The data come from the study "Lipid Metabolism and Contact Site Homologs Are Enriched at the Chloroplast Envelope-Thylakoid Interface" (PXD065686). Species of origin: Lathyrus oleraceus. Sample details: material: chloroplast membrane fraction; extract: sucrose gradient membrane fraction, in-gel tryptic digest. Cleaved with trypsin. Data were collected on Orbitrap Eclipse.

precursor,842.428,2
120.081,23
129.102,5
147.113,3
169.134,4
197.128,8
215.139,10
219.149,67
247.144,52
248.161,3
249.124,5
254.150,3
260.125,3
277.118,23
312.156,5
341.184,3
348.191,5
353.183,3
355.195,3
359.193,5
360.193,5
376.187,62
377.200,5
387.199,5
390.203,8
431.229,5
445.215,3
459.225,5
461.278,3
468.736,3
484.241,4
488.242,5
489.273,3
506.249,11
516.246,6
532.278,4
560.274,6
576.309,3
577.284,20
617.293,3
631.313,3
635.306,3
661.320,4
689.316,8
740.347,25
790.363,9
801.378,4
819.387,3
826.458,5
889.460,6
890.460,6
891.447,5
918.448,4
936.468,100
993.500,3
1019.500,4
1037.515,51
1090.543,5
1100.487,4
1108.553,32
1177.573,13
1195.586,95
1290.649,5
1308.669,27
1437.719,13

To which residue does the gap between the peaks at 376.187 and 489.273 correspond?
The peaks are 113.086 apart, matching leucine or isoleucine (L/I) with residue mass 113.084.

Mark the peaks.
147.11: y1+ | 248.16: y2+ | 377.20: y3+ | 506.25: y4+ | 577.28: y5+ | 740.35: y6+ | 936.47: y8+ | 468.74: y8++ | 1037.52: y9+ | 1108.55: y10+ | 1195.59: y11+ | 1308.67: y12+ | 1437.72: y13+ | 247.14: b2+ | 376.19: b3+ | 489.27: b4+ | 576.31: b5+ | 129.10: y1-H2O+ | 359.19: y3-H2O+ | 1019.50: y9-H2O+ | 1090.54: y10-H2O+ | 1177.57: y11-H2O+ | 1290.65: y12-H2O+ | 219.15: a2+ | 348.19: a3+ | 461.28: a4+ | 169.13: internal PV-CO | 197.13: internal PV | 249.12: internal FE-CO | 260.13: internal SAT | 277.12: internal FE | 360.19: internal PVY | 390.20: internal FEI | 431.23: internal PVYA | 560.27: internal PVYAE | 689.32: internal PVYAEE | 120.08: Imm-F

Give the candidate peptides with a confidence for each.
VFEISATPVYAEETK
Match probability: 99%